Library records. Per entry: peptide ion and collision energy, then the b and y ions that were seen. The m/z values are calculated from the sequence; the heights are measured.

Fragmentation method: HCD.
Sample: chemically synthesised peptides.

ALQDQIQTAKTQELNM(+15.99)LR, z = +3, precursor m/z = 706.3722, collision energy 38
175.119 <72> [y1]
185.128 <100> [b2]
288.203 <27> [y2]
313.187 <25> [b3]
428.214 <22> [b4]
435.238 <14> [y3]
460.237 <3> [y7^2]
549.281 <45> [y4]
556.273 <5> [b5]
574.808 <31> [y9^2]
610.327 <18> [y10^2]
660.851 <18> [y11^2]
662.365 <51> [y5]
669.357 <4> [b6]
724.880 <14> [y12^2]
781.422 <21> [y13^2]
791.408 <46> [y6]
845.451 <4> [y14^2]
902.965 <9> [y15^2]
919.467 <49> [y7]
966.994 <4> [y16^2]
1020.514 <95> [y8]
1148.609 <31> [y9]
1219.646 <30> [y10]
1320.694 <25> [y11]
1448.753 <8> [y12]

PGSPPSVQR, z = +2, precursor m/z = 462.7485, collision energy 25
155.081 <32> [b2]
175.119 <9> [y1]
242.114 <51> [b3]
293.669 <4> [y5^2]
303.178 <4> [y2]
339.166 <6> [b4]
342.195 <100> [y6^2]
385.711 <21> [y7^2]
436.219 <3> [b5]
489.278 <6> [y4]
586.331 <41> [y5]
683.383 <66> [y6]
770.416 <29> [y7]
827.437 <38> [y8]

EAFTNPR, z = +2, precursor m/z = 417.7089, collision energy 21
175.119 <4> [y1]
201.087 <20> [b2]
244.135 <6> [y4^2]
272.172 <100> [y2]
317.669 <55> [y5^2]
348.155 <2> [b3]
353.188 <2> [y6^2]
386.215 <75> [y3]
449.203 <1> [b4]
487.262 <97> [y4]
563.246 <1> [b5]
634.331 <61> [y5]
705.368 <5> [y6]

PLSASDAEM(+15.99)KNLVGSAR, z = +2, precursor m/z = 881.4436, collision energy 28
175.119 <12> [y1]
211.144 <23> [b2]
298.176 <25> [b3]
333.188 <4> [y3]
369.213 <20> [b4]
390.210 <61> [y4]
456.245 <12> [b5]
489.278 <25> [y5]
571.272 <40> [b6]
596.311 <14> [y11^2]
602.362 <18> [y6]
642.309 <12> [b7]
653.825 <4> [y12^2]
697.341 <13> [y13^2]
716.405 <38> [y7]
732.859 <26> [y14^2]
771.352 <23> [b8]
776.375 <100> [y15^2]
832.917 <38> [y16^2]
844.500 <24> [y8]
991.535 <29> [y9]
1046.482 <7> [b10]
1120.578 <23> [y10]
1191.615 <47> [y11]
1273.609 <13> [b12]
1306.642 <24> [y12]
1372.678 <20> [b13]
1393.674 <25> [y13]
1464.711 <4> [y14]
1551.743 <11> [y15]

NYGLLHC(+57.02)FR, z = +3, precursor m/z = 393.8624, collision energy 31
175.119 <28> [y1]
310.142 <100> [y4^2]
322.187 <19> [y2]
366.684 <43> [y5^2]
423.226 <12> [y6^2]
451.737 <26> [y7^2]
482.218 <83> [y3]
619.277 <74> [y4]
732.361 <28> [y5]
902.466 <5> [y7]

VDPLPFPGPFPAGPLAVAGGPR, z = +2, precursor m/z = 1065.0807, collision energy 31
175.119 <2> [y1]
215.103 <1> [b2]
312.155 <20> [b3]
386.215 <2> [y4]
425.239 <7> [b4]
457.252 <3> [y5]
522.292 <4> [b5]
531.806 <5> [y12^2]
653.867 <2> [y14^2]
669.361 <7> [b6]
682.378 <1> [y15^2]
730.904 <100> [y16^2]
804.438 <5> [y17^2]
837.494 <3> [y9]
852.965 <30> [y18^2]
894.516 <6> [y10]
909.507 <3> [y19^2]
958.033 <9> [y20^2]
965.553 <2> [y11]
1062.605 <24> [y12]
1306.727 <9> [y14]
1363.748 <6> [y15]
1460.801 <38> [y16]
1607.869 <3> [y17]
1704.922 <12> [y18]

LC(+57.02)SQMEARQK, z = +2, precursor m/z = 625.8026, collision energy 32
147.113 <21> [y1]
274.122 <32> [b2]
489.245 <23> [y8^2]
502.310 <30> [y4]
569.261 <65> [y9^2]
762.393 <36> [y6]
890.451 <28> [y7]
977.483 <100> [y8]
1137.514 <21> [y9]